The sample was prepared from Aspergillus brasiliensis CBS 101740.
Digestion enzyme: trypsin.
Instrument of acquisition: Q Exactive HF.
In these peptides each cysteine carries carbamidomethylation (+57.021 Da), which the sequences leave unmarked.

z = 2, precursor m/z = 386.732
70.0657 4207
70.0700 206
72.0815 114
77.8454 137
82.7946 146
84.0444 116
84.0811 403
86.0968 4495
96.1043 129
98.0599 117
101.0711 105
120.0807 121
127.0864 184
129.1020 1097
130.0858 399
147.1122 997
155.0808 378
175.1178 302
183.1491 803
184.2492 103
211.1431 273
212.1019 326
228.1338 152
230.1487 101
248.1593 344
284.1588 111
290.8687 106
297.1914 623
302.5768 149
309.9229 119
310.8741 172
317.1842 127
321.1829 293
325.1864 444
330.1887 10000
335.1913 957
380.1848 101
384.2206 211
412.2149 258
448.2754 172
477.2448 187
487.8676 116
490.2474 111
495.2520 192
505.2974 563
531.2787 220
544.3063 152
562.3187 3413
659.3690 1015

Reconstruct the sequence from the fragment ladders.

The precursor m/z of 386.732 at charge 2+ translates to a neutral mass of 771.449 Da.

y ladder from the C-terminus, baseline water + proton = 19.018:
y1 147.1122: +128.0944 = K
y2 248.1593: +101.0471 = T
y3 335.1913: +87.0320 = S
y4 448.2754: +113.0841 = L/I
y5 505.2974: +57.0220 = G
y6 562.3187: +57.0213 = G
y7 659.3690: +97.0503 = P
Subtract the last y ion from the whole peptide (MH+): 113.09 = L/I

b-ion series, N-terminus onward, starting at 1.007 (a proton):
b2 211.1431: +210.1358 = a gap (could be L/I + P, in either order)
b? 325.1864: +114.0433 = a mass that would fit N, or G + G

The spectrum matches LPGGISTK, whose calculated mass is 771.449 Da. The steps do not tell L from I, so the letters chosen there are not shown by the ladders.

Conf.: 0.99
Annotated peaks:
330.1887,y7 2+
86.0968,imm L/I
70.0657,imm P
562.3187,y6
129.1020,y1-H2O
659.3690,y7
147.1122,y1
335.1913,y3
183.1491,a2
297.1914,a4
505.2974,y5
325.1864,b4
84.0811,imm K-NH3
130.0858,y1-NH3
155.0808,internal PG
248.1593,y2
212.1019,internal PGG
321.1829,y7-H2O 2+
211.1431,b2
412.2149,internal PGGIS
127.0864,internal PG-CO
448.2754,y4
228.1338,internal GGI
544.3063,y6-H2O
317.1842,y3-H2O
230.1487,y2-H2O